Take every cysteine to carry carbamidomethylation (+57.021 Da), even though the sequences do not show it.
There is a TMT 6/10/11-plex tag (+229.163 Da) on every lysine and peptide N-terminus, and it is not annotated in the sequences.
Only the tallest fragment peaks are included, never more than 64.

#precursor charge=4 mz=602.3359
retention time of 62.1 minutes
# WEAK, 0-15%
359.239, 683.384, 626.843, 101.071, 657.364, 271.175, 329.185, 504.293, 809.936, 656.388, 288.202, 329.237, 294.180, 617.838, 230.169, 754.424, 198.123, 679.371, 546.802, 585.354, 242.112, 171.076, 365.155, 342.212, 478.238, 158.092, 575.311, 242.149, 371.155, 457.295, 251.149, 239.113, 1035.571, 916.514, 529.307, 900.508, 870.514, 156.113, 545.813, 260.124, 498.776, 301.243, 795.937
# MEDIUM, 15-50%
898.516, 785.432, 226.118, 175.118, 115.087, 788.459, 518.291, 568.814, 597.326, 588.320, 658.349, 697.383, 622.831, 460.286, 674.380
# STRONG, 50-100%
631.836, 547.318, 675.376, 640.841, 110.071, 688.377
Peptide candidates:
1. VQQAELHTGSLPQIQSTALR [99%]
Modified residues: only the fixed ones | Chemical formula: C101[13C]4H177N30[15N]O33 | Bond coverage: 19 of 19 | Protein match: Acetyl-CoA carboxylase 1 (Acaca, Q5SWU9) | Taxon: Mus musculus | Precursor neutral mass: 2405.314 Da | Residues whose order the peaks leave open: none
Matched peaks:
101.07	imm Q
110.07	imm H
158.09	y1-NH3
175.12	y1
198.12	PQ-CO internal
226.12	PQ internal
230.17	cleaved tag
239.11	HT internal
242.11	STA-H2O internal
242.15	QI internal
251.15	LH internal
260.12	STA internal
271.18	y2-NH3
288.20	y2
301.24	a1
329.19	y6-H2O(2+)
329.24	b1
342.21	y3-NH3
359.24	y3
457.30	b2
460.29	y4
498.78	y9-NH3(2+)
518.29	b7(2+)
529.31	y5-H2O
547.32	y5
568.81	b8(2+)
585.35	b3
588.32	b9-H2O(2+)
597.33	b9(2+)
631.84	b10-H2O(2+)
640.84	b10(2+)
656.39	b4
657.36	y6-H2O
658.35	y6-NH3
675.38	y6
688.38	b11-H2O(2+)
697.38	b11(2+)
785.43	b5
788.46	y7
809.94	b13(2+)
898.52	b6
916.51	y8
1035.57	b7

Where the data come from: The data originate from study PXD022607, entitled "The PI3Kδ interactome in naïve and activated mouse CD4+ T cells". Sample: Mus musculus. The sample: material: CD4+ T cell blasts; extract: streptavidin affinity purification; mixed: p110δ-AviTag vs control pull-down, unstimulated vs TCR-stimulated. The enzyme used for digestion was trypsin. Instrument: Q Exactive Plus (fragmentation by HCD).